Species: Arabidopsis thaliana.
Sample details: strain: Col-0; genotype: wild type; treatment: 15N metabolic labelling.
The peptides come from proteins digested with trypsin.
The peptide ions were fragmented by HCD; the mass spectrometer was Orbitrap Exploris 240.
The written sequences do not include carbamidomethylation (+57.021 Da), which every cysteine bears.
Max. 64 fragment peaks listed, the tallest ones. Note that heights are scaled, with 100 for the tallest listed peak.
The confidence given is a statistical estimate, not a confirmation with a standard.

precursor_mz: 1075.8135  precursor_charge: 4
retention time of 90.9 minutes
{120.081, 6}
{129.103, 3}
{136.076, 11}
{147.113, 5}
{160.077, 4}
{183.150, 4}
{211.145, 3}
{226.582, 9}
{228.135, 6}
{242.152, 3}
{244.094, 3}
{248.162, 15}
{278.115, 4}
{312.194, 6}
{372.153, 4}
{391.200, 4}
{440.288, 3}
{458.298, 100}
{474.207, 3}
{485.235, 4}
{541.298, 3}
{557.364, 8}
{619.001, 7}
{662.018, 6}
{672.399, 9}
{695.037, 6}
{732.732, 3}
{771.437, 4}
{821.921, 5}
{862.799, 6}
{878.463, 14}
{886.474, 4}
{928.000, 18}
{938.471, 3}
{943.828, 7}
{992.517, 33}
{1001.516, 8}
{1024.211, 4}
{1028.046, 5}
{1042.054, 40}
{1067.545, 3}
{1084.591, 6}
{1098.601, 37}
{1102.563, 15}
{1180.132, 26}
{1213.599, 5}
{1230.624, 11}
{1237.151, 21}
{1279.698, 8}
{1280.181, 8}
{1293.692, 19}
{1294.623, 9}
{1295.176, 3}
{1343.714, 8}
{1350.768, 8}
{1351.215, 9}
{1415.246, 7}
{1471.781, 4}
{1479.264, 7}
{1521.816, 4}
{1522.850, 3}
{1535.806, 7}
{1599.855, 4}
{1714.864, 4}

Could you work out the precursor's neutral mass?
4299.225 Da, found by subtracting 1.00728 from the m/z and multiplying the difference by 4.

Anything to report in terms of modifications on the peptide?
Negative.

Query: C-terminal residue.
K = lysine.

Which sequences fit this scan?
RAQEAVVNGRPFSETLVEVLYNINEQLQTDDVDVPLTK
Probability: 99%

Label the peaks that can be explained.
imm(F) (120.081); y1-H2O (129.103); imm(Y) (136.076); y1 (147.113); internal-PL-CO (183.150); internal-PL (211.145); internal-NI (228.135); internal-QL (242.152); internal-NE (244.094); y2 (248.162); internal-YN (278.115); internal-PLT (312.194); internal-NEQ (372.153); internal-LYN (391.200); y4-H2O (440.288); y4 (458.298); internal-INEQ (485.235); b10++ (541.298); y5 (557.364); b17+++ (619.001); b18+++ (662.018); y6 (672.399); b19+++ (695.037); b20+++ (732.732); b15++ (821.921); b23+++ (862.799); b16++ (878.463); b17++ (928.000); b25+++ (943.828); b18++ (992.517); y9 (1001.516); b27+++ (1024.211); b19++ (1042.054); b20++ (1098.601); y10 (1102.563); b21++ (1180.132); y11-NH3 (1213.599); y11 (1230.624); b22++ (1237.151); b23++ (1293.692); y12 (1343.714); b25++ (1415.246); y13 (1471.781); b26++ (1479.264); b27++ (1535.806); b28++ (1599.855); y15 (1714.864)

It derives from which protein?
ATP synthase gamma chain 1, chloroplastic (ATPC1, Q01908), residues 83 to 120; it is shared, with other genes numbering 1.

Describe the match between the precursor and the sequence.
The calculated m/z equals 1075.8079; accordingly, the error equals +5.3 ppm.

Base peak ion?
The ion at m/z 458.298 is y4, corresponding to the last 4 residues (PLTK), charge 1+.

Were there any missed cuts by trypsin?
After R1; 1 in total.